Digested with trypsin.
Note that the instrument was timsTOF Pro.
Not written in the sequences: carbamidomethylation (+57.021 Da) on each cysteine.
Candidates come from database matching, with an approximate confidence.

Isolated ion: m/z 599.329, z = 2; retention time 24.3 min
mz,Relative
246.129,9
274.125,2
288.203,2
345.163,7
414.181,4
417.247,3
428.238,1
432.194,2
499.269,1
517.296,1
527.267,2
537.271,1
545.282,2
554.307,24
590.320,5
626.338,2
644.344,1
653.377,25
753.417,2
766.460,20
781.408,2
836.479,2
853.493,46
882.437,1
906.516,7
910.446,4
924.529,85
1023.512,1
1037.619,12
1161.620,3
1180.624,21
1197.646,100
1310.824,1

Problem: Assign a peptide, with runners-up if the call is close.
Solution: {"CLASLVHELR": "high, 99%"}

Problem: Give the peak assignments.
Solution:
246.129,a2
274.125,b2
288.203,y2
345.163,b3
414.181,b4-18
417.247,y3
432.194,b4
527.267,b5-18
537.271,y4-17
545.282,b5
554.307,y4
590.320,precursor-18^2+
626.338,b6-18
644.344,b6
653.377,y5
766.460,y6
781.408,b7
836.479,y7-17
853.493,y7
906.516,y8-18
910.446,b8
924.529,y8
1037.619,y9
1197.646,precursor

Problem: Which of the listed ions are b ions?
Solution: b2, b3, b4, b5, b6, b7 and b8.